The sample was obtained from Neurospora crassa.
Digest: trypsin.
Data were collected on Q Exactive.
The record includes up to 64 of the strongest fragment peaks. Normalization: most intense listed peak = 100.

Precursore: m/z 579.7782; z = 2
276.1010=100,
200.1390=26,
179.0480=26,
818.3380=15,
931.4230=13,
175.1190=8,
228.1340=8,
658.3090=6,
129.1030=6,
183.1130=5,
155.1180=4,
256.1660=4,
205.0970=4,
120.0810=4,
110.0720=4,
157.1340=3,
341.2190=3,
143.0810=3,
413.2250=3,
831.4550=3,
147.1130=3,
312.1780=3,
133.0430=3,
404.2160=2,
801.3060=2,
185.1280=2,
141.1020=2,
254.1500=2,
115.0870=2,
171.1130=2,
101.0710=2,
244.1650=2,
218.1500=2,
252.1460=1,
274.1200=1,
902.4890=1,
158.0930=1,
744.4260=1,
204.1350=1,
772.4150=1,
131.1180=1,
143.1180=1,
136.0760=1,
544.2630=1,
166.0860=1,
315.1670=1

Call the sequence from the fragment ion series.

Taking the precursor at m/z 579.7782 with its charge of 2+, we get a neutral mass of 1157.542 Da.

We read the y series from the C-terminus, starting from water plus a proton (19.018):
y1 175.1190: +156.1012 = R
y2 312.1780: +137.0590 = H
y3 413.2250: +101.0470 = T
y4 544.2630: +131.0380 = M
y5 658.3090: +114.0460 = N
y6 818.3380: +160.0290 = C(+57.02)
y7 931.4230: +113.0850 = L/I
Delta (MH+ - last y): 227.13 = possibly A + R, or L/I + N, or Q + V

b ladder, read from the N-terminal end, beginning with a proton (1.007):
b2 228.1340: +227.1267 = possibly A + R, or L/I + N, or Q + V
b3 341.2190: +113.0850 = L/I

Together the steps give [gap 227.1267]LC(+57.02)NMTHR, with each open stretch written as its mass. Any L could be I.

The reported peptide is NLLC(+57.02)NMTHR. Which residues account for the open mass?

NL accounts for the 227.1267 gap (calc. 227.127).
Whole peptide: calculated 1157.543 Da, measured 1157.542.

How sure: 99%
Interpreted peaks: immonium H at 110.0720, immonium C(cam) at 133.0430, y1-NH3+ at 158.0930, y1+ at 175.1190, a2+ at 200.1390, b2+ at 228.1340, y2+ at 312.1780, b3+ at 341.2190, y3+ at 413.2250, y4+ at 544.2630, y5+ at 658.3090, y6-NH3+ at 801.3060, y6+ at 818.3380, y7+ at 931.4230